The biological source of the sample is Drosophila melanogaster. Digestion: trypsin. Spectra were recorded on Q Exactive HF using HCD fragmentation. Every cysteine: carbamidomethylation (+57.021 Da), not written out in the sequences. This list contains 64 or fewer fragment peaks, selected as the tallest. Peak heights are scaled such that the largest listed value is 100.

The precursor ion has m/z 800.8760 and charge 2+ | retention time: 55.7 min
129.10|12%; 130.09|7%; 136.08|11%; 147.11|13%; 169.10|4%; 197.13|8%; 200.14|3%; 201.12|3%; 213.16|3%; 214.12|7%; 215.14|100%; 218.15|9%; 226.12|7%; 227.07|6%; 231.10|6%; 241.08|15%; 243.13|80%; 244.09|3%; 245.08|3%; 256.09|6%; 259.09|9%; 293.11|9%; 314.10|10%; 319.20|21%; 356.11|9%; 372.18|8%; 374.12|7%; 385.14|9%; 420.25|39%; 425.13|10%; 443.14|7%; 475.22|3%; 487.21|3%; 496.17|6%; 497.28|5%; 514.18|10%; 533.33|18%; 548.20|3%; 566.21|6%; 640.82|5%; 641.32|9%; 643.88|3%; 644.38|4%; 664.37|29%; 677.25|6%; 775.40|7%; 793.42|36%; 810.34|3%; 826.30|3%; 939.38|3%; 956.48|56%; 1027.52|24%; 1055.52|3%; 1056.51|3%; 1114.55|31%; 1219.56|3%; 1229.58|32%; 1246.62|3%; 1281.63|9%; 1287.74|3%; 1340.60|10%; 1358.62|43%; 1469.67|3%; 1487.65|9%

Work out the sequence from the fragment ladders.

The precursor is at m/z 800.8760, its charge is 2+, and its neutral mass is 1599.737 Da.

Start at 19.018 (water plus a proton) and follow the y series from the C-terminus:
y1 147.11: +128.09 = K
y2 218.15: +71.04 = A
y3 319.20: +101.05 = T
y4 420.25: +101.05 = T
y5 533.33: +113.08 = L/I
y6 664.37: +131.04 = M
y7 793.42: +129.05 = E
y8 956.48: +163.06 = Y
y9 1027.52: +71.04 = A
y10 1114.55: +87.03 = S
y11 1229.58: +115.03 = D
y12 1358.62: +129.04 = E
y13 1487.65: +129.03 = E
The whole peptide (MH+) lies 113.09 above the last y ion, matching L/I

For the b series, read from the N-terminus and start from a proton (1.007):
b2 243.13: +242.12 = a gap (could be E + L/I, or K + N, in either order)
b3 372.18: +129.05 = E
b4 487.21: +115.03 = D

IEEDSAYEMLTTAK is the matched peptide, and its calculated mass is 1599.734 Da. These steps cannot tell L from I.

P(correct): 99%
Annotation: 215.14 (a2), 243.13 (b2), 956.48 (y8), 1358.62 (y12), 420.25 (y4), 793.42 (y7), 1229.58 (y11), 1114.55 (y10), 664.37 (y6), 1027.52 (y9), 319.20 (y3), 533.33 (y5), 241.08 (int. EE-H2O), 147.11 (y1), 129.10 (y1-H2O), 136.08 (Imm-Y), 218.15 (y2), 1487.65 (y13), 259.09 (int. EE), 356.11 (int. EED-H2O), 293.11 (int. YE), 372.18 (b3), 130.09 (y1-NH3), 775.40 (y7-H2O), 374.12 (int. EED), 227.07 (int. ED-H2O), 231.10 (int. EE-CO), 200.14 (y2-H2O), 487.21 (b4), 201.12 (y2-NH3), 475.22 (int. EMLT), 245.08 (int. ED)